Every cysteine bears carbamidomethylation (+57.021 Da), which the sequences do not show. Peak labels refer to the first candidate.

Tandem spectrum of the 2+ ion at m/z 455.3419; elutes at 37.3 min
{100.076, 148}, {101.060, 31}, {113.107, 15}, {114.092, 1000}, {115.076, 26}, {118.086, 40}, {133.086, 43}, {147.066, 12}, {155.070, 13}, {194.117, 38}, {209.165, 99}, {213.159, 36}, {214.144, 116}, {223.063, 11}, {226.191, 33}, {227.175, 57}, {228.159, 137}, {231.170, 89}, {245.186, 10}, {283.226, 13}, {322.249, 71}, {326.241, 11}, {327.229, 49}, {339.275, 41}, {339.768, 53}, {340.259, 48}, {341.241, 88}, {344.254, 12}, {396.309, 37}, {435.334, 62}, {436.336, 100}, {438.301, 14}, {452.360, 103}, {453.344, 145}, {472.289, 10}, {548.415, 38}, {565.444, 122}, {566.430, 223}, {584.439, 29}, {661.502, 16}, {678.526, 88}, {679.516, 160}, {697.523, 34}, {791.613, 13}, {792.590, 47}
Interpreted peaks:
- 118.086: y1 +V
- 231.170: y2 +L
- 344.254: y3 +L
- 227.175: b2 +LL
- 340.259: b3 +L
- 453.344: b4 +L
- 566.430: b5 +L
- 679.516: b6 +L
- 792.590: b7 +L
- 100.076: y1-18
- 213.159: y2-18
- 209.165: b2-18
- 322.249: b3-18
- 435.334: b4-18
- 548.415: b5-18
- 661.502: b6-18
Ranked matches: {"LLLLLLLV": "10%", "LILILLIV": "10%", "IIILLILV": "10%", "ILLILILV": "10%"}
Observed mass: 908.669 Da

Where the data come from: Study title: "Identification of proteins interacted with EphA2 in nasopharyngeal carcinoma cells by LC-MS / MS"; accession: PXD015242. The biological source of the sample is Homo sapiens. NP-40 lysates of 5-8F cells; anti-EphA2 co-immunoprecipitation with Protein G-Sepharose; SDS-PAGE with Coomassie staining; gel bands excised and in-gel trypsin digested; nanoLC-MS/MS on Q Exactive; Mascot search against Swiss-Prot human. Digestion was done with trypsin. Instrument and fragmentation method: Q Exactive, HCD.